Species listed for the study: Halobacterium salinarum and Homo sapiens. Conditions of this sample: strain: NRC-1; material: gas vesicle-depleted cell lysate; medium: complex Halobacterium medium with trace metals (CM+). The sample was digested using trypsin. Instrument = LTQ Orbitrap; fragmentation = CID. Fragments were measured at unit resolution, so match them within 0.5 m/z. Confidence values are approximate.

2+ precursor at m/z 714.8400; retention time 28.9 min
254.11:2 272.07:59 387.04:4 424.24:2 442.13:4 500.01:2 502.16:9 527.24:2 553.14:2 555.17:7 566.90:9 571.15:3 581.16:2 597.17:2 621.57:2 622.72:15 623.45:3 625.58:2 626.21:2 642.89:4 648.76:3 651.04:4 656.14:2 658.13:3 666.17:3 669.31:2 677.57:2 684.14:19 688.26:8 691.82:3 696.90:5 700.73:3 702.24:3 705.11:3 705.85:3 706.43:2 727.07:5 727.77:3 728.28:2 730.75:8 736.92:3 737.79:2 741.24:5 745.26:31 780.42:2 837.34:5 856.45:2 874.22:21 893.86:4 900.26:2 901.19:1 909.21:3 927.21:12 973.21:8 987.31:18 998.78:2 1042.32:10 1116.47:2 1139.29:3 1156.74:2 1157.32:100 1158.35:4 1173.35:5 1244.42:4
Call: IAAGELEGWDDPR
Confidence: almost certain
Other contenders: -
Mods: none | Elemental formula: C62H93N17O22 | Calculated mass: 1427.6681 Da | Precursor mass error: -1.9 ppm | Matched intensity: 75% | Bond coverage: 11 of 12 | From protein: Glutamate--tRNA ligase (gltX, Q9HQI1) | Location: 357-369 | Observed mass: 1427.665 Da | Residues the ladder does not order: P12-R13
Identified fragments: {"272.07": "y2", "387.04": "y3", "502.16": "y4", "688.26": "y5", "745.26": "y6", "874.22": "y7", "987.31": "y8", "1116.47": "y9", "1173.35": "y10", "1244.42": "y11", "622.72": "y11 2+", "658.13": "y12 2+", "442.13": "b5", "555.17": "b6", "684.14": "b7", "741.24": "b8", "927.21": "b9", "1042.32": "b10", "1157.32": "b11", "666.17": "b7-H2O", "909.21": "b9-H2O", "1139.29": "b11-H2O", "527.24": "a6", "705.85": "parent-H2O 2+", "1158.35": "b11 isotope"}